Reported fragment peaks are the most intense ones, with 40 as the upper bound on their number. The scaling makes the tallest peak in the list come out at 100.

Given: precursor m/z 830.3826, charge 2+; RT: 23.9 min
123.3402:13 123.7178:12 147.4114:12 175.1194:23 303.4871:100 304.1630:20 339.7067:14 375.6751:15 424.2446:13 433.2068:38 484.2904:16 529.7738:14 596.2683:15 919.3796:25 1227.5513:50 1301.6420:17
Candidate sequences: {"LVRDQEGAENDEER": 0.90}
Chemical formula: C65H106N22O29
Monoisotopic mass: 1658.7496 Da
Share of listed intensity explained: 31%
Bond coverage: 5 of 13
Protein's organism: Drosophila melanogaster
Neutral mass: 1658.751 Da
Fragment ions:
y1	175.1194
y2	304.1630
y3	433.2068
b4	484.2904
y8	919.3796

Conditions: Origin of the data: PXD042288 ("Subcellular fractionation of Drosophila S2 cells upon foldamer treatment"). Species of origin: Drosophila melanogaster. Recorded for this sample: material: cultured cells; medium: Schneider's Drosophila medium; time: 48 h. The proteins underwent trypsin digestion. Measured on Q Exactive HF (HCD).